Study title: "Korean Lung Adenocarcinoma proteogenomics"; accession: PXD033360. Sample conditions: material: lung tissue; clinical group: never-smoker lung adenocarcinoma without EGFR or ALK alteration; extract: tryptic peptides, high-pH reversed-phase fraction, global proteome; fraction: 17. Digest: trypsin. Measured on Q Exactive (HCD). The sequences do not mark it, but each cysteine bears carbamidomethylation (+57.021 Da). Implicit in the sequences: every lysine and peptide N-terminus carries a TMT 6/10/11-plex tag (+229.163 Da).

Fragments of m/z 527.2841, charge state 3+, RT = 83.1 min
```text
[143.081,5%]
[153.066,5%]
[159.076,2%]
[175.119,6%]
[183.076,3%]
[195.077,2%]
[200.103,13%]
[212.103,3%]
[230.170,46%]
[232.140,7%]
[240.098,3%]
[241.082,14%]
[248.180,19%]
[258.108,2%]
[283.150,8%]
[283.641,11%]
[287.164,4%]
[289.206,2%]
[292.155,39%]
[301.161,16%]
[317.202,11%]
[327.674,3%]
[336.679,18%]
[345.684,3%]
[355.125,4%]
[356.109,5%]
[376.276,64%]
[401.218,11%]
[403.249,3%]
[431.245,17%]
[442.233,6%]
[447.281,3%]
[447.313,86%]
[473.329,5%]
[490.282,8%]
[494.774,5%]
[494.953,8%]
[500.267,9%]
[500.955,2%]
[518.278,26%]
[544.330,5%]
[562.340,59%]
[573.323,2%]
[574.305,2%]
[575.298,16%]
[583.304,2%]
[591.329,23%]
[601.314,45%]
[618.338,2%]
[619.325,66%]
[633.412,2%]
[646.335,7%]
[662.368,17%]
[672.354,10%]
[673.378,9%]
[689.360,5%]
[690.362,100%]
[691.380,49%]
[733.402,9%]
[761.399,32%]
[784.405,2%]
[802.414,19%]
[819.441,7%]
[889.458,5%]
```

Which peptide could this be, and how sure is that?
#1 SNSTAAQEDAK | 0.99

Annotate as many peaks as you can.
690.362: b5, 447.313: y2, 619.325: b4, 376.276: y1, 562.340: y3, 691.380: y4, 230.170: cleaved tag, 601.314: b4-H2O, 761.399: b6, 518.278: b3, 591.329: a4, 802.414: y5-NH3, 431.245: b2, 662.368: a5, 575.298: y9++, 200.103: int(AQ), 401.218: y5-H2O++, 317.202: b1, 672.354: b5-H2O, 500.267: b3-H2O, 673.378: y4-H2O, 733.402: a6, 490.282: a3, 819.441: y5, 889.458: b7, 143.081: int(AA), 544.330: y3-H2O, 403.249: a2, 240.098: int(QE-H2O), 258.108: int(QE), 289.206: a1